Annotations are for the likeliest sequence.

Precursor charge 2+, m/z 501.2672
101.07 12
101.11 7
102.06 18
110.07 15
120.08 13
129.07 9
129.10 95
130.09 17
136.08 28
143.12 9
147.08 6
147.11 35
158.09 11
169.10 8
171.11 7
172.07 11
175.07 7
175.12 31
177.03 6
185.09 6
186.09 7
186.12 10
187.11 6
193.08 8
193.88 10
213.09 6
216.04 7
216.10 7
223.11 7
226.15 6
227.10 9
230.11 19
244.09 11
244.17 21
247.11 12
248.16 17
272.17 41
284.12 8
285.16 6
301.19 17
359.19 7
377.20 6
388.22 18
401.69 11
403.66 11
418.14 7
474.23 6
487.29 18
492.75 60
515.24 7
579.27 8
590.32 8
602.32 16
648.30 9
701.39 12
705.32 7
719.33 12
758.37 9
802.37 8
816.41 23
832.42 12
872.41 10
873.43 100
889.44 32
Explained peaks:
a1	101.11
y1-H2O	129.10
y1-NH3	130.09
y1	147.11
b2-NH3	169.10
b2	186.12
y2-H2O	226.15
y2	244.17
b3-NH3	284.12
y3	301.19
y4	388.22
y5	487.29
parent-NH3++	492.75
b5	515.24
y6	602.32
b8	758.37
y8	816.41
y9	873.43
Interpretation: KGDVDVSGPK
Probability: 99%
Modifications: none; Elemental formula: C42H72N12O16; Calculated monoisotopic mass: 1000.5189 Da; Precursor error: +0.9 ppm; Share of listed intensity explained: 47%; Bond coverage: 8 of 9; Measured neutral mass: 1000.520 Da; Stretches of unproven order: D3-V4

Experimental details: Material from Homo sapiens was analysed. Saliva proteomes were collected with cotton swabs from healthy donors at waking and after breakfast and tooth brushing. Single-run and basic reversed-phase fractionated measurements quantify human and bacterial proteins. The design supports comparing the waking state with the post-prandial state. Fragmentation | HCD.